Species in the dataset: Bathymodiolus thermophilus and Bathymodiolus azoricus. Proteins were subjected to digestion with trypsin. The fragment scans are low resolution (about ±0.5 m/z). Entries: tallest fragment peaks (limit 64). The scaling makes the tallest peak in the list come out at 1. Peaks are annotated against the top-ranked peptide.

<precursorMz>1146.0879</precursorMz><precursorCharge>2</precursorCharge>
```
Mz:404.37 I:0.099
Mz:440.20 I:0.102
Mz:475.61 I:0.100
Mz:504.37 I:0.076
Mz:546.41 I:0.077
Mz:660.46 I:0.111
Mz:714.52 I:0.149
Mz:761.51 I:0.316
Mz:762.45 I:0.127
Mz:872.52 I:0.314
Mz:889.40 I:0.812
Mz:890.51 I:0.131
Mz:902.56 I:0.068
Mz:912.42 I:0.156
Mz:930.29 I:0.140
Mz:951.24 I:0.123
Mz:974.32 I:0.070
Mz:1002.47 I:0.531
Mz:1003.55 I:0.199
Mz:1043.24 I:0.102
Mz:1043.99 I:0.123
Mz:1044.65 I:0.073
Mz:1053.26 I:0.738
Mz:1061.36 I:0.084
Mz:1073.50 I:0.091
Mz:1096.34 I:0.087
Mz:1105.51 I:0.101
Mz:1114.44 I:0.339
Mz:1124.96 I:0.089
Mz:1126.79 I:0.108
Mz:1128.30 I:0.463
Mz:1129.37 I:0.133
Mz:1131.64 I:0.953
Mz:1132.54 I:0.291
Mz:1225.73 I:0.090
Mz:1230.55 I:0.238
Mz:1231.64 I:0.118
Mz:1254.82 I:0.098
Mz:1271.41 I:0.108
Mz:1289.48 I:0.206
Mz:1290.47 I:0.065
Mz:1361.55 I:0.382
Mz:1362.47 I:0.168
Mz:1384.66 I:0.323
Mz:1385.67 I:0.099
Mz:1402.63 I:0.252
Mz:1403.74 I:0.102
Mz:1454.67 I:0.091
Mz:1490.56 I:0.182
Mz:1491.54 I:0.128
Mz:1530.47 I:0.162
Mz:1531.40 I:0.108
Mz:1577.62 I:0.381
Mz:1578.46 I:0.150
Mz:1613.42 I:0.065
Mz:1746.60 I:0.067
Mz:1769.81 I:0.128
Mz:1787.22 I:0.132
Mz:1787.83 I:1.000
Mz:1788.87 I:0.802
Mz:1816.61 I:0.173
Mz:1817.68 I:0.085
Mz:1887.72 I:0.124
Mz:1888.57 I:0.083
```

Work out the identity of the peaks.
m/z 404.37: y(4)
m/z 504.37: b(5)
m/z 546.41: y(6)
m/z 660.46: y(7)
m/z 714.52: b(7)
m/z 761.51: y(8)
m/z 762.45: y(8) 13C
m/z 889.40: y(9)
m/z 890.51: y(9) 13C
m/z 902.56: a(9)
m/z 912.42: b(9)-H2O
m/z 930.29: b(9)
m/z 951.24: y(18) 2+
m/z 1002.47: y(10)
m/z 1003.55: y(10) 13C
m/z 1043.24: b(10)-H2O
m/z 1053.26: y(20) 2+
m/z 1061.36: b(10)
m/z 1114.44: y(11)-NH3
m/z 1131.64: y(11)
m/z 1132.54: y(11) 13C
m/z 1230.55: y(12)
m/z 1231.64: y(12) 13C
m/z 1271.41: b(12)-H2O
m/z 1289.48: b(12)
m/z 1290.47: b(12) 13C
m/z 1361.55: y(13)
m/z 1362.47: y(13) 13C
m/z 1384.66: b(13)-H2O
m/z 1385.67: b(13)-H2O 13C
m/z 1402.63: b(13)
m/z 1403.74: b(13) 13C
m/z 1490.56: y(14)
m/z 1491.54: y(14) 13C
m/z 1530.47: b(14)
m/z 1531.40: b(14) 13C
m/z 1577.62: y(15)
m/z 1578.46: y(15) 13C
m/z 1769.81: y(17)-H2O
m/z 1787.83: y(17)
m/z 1788.87: y(17) 13C
m/z 1816.61: b(17)
m/z 1817.68: b(17) 13C
m/z 1887.72: b(18)
m/z 1888.57: b(18) 13C

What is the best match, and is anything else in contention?
SVGM[Oxidation]LPLSEMVEIQTNAAGVTK, probability 0.99

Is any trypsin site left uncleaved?
Count: 0.

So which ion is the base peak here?
The signal at m/z 1787.83 is annotated y(17): the last 17 residues (PLSEMVEIQTNAAGVTK), charge 1+.

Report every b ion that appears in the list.
b5, b7, b9, b10, b12, b13, b14, b17 and b18.